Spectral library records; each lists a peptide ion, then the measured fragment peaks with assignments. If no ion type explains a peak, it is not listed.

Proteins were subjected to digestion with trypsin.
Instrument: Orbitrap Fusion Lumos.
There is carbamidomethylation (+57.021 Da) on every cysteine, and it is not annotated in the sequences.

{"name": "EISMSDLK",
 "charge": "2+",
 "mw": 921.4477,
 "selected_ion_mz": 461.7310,
 "moz": [102.05, 104.05, 129.10, 130.09, 147.11, 191.08, 201.12, 203.07, 215.14, 219.08, 225.12, 242.19, 243.13, 260.20, 306.11, 312.15, 316.15, 334.11, 375.22, 421.14, 444.25, 575.28, 593.30, 662.32, 680.33, 793.42],
 "y": [5, 7, 16, 7, 23, 24, 4, 2, 73, 16, 9, 6, 4, 66, 3, 19, 3, 8, 12, 21, 4, 3, 26, 7, 100, 2],
 "ann": ["a1", "immonium M", "y1-H2O", "y1-NH3", "y1", "internal SM-CO", "internal IS", "internal SD", "a2", "internal SM", "b2-H2O", "y2-H2O", "b2", "y2", "internal SMS", "b3-H2O", "internal SDL", "internal MSD", "y3", "internal SMSD", "y4-H2O", "y5-H2O", "y5", "y6-H2O", "y6", "y7"]}
How sure: 99%

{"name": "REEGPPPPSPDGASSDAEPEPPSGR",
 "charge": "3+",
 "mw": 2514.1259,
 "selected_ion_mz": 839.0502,
 "moz": [175.12, 199.11, 209.09, 227.10, 257.14, 270.11, 285.14, 341.14, 415.19, 416.22, 472.21, 496.25, 513.28, 569.26, 599.78, 642.32, 666.31, 739.37, 868.42, 919.46, 925.41, 929.44, 939.45, 947.45, 1054.48, 1141.51, 1159.52, 1228.54, 1287.58, 1356.59, 1568.66],
 "y": [4, 8, 8, 9, 18, 9, 9, 4, 7, 10, 36, 10, 92, 22, 4, 4, 33, 100, 9, 20, 5, 10, 19, 47, 13, 16, 8, 13, 12, 5, 4],
 "ann": ["y1", "internal EP-CO", "internal EP-H2O", "internal EP", "y5++", "internal PDG", "b5++", "internal PDGA", "b3", "y4", "b4", "y5-NH3", "y5", "b5", "b12-H2O++", "y6", "b6", "y7", "y8", "a9", "y19++", "b9-H2O", "y9", "b9", "y10", "y11", "b11", "y12", "b13", "y14", "y16"]}
How sure: 99%

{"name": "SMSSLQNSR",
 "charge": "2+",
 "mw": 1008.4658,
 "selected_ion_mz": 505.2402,
 "moz": [104.05, 147.08, 175.07, 175.12, 191.08, 219.08, 242.15, 262.15, 288.10, 306.11, 309.17, 359.17, 375.13, 376.19, 387.20, 416.22, 486.24, 487.22, 600.31, 617.34, 686.36, 687.34, 704.37, 773.39, 774.38, 791.40],
 "y": [2, 1, 1, 4, 41, 15, 1, 2, 3, 2, 1, 2, 2, 8, 1, 1, 2, 5, 1, 14, 1, 1, 24, 4, 4, 100],
 "ann": ["immonium M", "internal SS-CO", "internal SS", "y1", "a2", "b2", "internal LQ", "y2", "b3-H2O", "b3", "y5++", "y3-NH3", "b4-H2O", "y3", "y7-H2O++", "internal SSLQ", "y4-H2O", "y4-NH3", "y5-NH3", "y5", "y6-H2O", "y6-NH3", "y6", "y7-H2O", "y7-NH3", "y7"]}
How sure: 99%

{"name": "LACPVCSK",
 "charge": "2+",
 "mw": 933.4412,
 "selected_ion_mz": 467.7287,
 "moz": [129.10, 133.04, 147.11, 157.13, 394.17, 590.30, 750.33, 821.36],
 "y": [100, 40, 34, 26, 21, 96, 41, 19],
 "ann": ["y1-H2O", "immonium C(cam)", "y1", "a2", "y3", "y5", "y6", "y7"]}
How sure: 99%